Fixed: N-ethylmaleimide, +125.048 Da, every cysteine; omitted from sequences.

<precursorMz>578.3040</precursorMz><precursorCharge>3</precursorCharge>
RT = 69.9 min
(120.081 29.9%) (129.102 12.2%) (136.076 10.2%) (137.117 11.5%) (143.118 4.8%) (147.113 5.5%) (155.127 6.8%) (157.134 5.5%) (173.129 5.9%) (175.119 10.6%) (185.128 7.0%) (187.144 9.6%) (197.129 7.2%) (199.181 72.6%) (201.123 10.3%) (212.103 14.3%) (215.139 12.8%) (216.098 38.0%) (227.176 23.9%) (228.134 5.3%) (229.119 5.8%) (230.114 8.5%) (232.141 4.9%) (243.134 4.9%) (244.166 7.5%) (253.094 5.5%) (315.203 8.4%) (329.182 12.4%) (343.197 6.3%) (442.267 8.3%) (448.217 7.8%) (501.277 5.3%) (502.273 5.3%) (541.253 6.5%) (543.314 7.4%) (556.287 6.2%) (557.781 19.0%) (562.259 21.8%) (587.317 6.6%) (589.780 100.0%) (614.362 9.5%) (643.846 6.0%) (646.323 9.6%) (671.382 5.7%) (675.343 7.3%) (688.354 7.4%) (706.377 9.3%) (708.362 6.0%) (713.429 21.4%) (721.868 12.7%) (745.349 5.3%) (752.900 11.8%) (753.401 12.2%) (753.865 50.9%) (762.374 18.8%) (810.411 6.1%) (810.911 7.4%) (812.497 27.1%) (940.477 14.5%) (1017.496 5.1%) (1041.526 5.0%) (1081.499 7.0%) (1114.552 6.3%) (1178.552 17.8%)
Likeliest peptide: LISQIPPKEEEM[+15.9949]FR, probability 90%
Modified residues: oxidation on M12
Calculated mass: 1731.8866 Da
Precursor error: +2.1 ppm
Explained intensity: 55%
Backbone bonds with an ion: 6 of 13
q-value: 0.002
Observed mass: 1731.890 Da
Order not fixed by the main ion series: S3-Q4, P7-F13
Peak labels:
(120.081 29.9%)[immonium F] (129.102 12.2%)[?] (136.076 10.2%)[?] (137.117 11.5%)[?] (143.118 4.8%)[?] (147.113 5.5%)[?] (155.127 6.8%)[?] (157.134 5.5%)[?] (173.129 5.9%)[internal IS-CO] (175.119 10.6%)[y1] (185.128 7.0%)[?] (187.144 9.6%)[?] (197.129 7.2%)[?] (199.181 72.6%)[a2] (201.123 10.3%)[internal IS] (212.103 14.3%)[?] (215.139 12.8%)[?] (216.098 38.0%)[internal SQ] (227.176 23.9%)[b2] (228.134 5.3%)[?] (229.119 5.8%)[?] (230.114 8.5%)[?] (232.141 4.9%)[?] (243.134 4.9%)[?] (244.166 7.5%)[?] (253.094 5.5%)[?] (315.203 8.4%)[?] (329.182 12.4%)[internal ISQ] (343.197 6.3%)[?] (442.267 8.3%)[b4] (448.217 7.8%)[?] (501.277 5.3%)[?] (502.273 5.3%)[?] (541.253 6.5%)[y8++] (543.314 7.4%)[?] (556.287 6.2%)[?] (557.781 19.0%)[y9-CH4SO++] (562.259 21.8%)[?] (587.317 6.6%)[?] (589.780 100.0%)[y9++] (614.362 9.5%)[?] (643.846 6.0%)[?] (646.323 9.6%)[y10++] (671.382 5.7%)[?] (675.343 7.3%)[?] (688.354 7.4%)[?] (706.377 9.3%)[?] (708.362 6.0%)[?] (713.429 21.4%)[?] (721.868 12.7%)[y12-CH4SO++] (745.349 5.3%)[y12-NH3++] (752.900 11.8%)[?] (753.401 12.2%)[?] (753.865 50.9%)[y12++] (762.374 18.8%)[?] (810.411 6.1%)[y13++] (810.911 7.4%)[y13++ M+1] (812.497 27.1%)[?] (940.477 14.5%)[?] (1017.496 5.1%)[y8-CH4SO] (1041.526 5.0%)[?] (1081.499 7.0%)[y8] (1114.552 6.3%)[y9-CH4SO] (1178.552 17.8%)[y9]
Probable second peptide in the scan: EPHPIM[+15.9949]TFSINSADR, charge 3, m/z 577.61; its peaks: y4 448.217, y5 562.259, y6 675.343, y7 762.374

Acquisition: The sample under study is from Drosophila melanogaster. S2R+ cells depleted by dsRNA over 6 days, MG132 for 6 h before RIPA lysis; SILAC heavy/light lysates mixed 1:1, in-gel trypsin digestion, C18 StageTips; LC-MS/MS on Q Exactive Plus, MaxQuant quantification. The sample: strain: S2R+; material: cells; silac mix: Hakai knockdown (heavy) vs lacZ control knockdown (light), forward. Enzyme used for proteolysis: trypsin. MS2 spectra: HCD, acquired on Q Exactive Plus.